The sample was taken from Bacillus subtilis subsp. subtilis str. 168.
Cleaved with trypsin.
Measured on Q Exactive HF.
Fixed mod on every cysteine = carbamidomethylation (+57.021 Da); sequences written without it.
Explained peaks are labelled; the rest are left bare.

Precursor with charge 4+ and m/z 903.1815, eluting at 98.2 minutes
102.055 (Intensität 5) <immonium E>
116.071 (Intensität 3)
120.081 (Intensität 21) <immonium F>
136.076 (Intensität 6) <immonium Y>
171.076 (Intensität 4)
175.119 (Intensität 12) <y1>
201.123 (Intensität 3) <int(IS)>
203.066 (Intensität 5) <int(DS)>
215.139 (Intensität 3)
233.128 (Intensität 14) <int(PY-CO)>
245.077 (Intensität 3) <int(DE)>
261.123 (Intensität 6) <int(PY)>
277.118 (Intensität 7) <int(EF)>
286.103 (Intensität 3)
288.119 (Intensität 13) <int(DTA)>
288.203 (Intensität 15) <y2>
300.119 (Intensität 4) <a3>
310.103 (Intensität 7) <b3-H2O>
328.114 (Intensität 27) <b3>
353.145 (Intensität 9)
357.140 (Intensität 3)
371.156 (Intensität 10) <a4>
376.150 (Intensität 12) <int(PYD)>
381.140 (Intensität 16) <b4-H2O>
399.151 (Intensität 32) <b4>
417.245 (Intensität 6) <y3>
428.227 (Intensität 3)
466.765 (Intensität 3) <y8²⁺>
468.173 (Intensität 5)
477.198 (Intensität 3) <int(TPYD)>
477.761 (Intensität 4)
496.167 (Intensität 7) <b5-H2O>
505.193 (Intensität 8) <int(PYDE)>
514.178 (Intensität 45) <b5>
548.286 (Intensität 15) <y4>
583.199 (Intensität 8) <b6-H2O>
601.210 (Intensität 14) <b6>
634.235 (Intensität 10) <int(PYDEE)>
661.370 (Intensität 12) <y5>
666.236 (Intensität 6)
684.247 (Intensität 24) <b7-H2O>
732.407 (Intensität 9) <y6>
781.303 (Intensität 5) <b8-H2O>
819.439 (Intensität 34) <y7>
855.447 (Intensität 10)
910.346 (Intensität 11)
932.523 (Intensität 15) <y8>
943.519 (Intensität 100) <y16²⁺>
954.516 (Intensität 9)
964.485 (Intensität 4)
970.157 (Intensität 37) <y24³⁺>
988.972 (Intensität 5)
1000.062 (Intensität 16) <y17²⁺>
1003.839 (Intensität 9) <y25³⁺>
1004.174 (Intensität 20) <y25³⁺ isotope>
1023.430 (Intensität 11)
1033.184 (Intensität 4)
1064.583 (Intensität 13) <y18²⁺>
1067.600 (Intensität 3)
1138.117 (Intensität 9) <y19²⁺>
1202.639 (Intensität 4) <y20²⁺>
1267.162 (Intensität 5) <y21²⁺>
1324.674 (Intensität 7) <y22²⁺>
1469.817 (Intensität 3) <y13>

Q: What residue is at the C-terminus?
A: It is arginine (R).

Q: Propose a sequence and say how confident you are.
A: (-17.03)-QDTADSTPYDEEFEIPYRPNLNVISALMEIR (99%)

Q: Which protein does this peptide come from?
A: Succinate dehydrogenase iron-sulfur subunit (sdhB, P08066), residues 14 to 44.